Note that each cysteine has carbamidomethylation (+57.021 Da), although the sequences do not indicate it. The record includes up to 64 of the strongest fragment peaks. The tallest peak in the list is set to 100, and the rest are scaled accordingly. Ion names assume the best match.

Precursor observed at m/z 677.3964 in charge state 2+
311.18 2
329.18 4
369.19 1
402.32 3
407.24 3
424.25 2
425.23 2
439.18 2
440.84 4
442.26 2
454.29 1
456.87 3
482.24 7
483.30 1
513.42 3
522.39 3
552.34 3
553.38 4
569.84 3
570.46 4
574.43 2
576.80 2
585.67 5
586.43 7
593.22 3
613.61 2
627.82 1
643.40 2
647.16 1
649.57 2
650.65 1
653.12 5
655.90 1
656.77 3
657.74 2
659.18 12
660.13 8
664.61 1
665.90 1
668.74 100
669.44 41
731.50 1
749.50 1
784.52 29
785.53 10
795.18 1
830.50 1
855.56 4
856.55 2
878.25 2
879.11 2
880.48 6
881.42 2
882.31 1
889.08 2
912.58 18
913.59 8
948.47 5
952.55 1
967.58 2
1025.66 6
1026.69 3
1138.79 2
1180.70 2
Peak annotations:
ion	m/z
y3 +VKR	402.32
y5 +GD	574.43
y7 +PL	784.52
y8 +A	855.56
y9 +G	912.58
y9²⁺	456.87
y10 +L	1025.66
y10²⁺	513.42
y12²⁺ +SL	613.61
b3 +QSL	329.18
b4 +L	442.26
b6 +GA	570.46
b10	952.55
b3-H2O	311.18
b4-H2O	424.25
b5-NH3	482.24
b6-H2O	552.34
b6-NH3	553.38
prec-H2O²⁺	668.74
b5-NH3 M+1	483.30
y7 M+1	785.53
y8 M+1	856.55
y9 M+1	913.59
y10 M+1	1026.69
Assignment: QSLLGAPLGDVKR
Confidence: 99%
Formula: C59H104N18O18
Precursor error: +0.5 ppm
Matched intensity: 60%
Source protein: Uncharacterized protein (CHLRE_17g712300v5, A0A2K3CPR2)
Organism: Chlamydomonas reinhardtii

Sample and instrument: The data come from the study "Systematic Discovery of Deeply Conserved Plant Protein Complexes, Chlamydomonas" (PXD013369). The sample was obtained from Chlamydomonas reinhardtii. Proteins were proteolysed with trypsin. Fragments were measured at unit resolution, so match them within 0.5 m/z.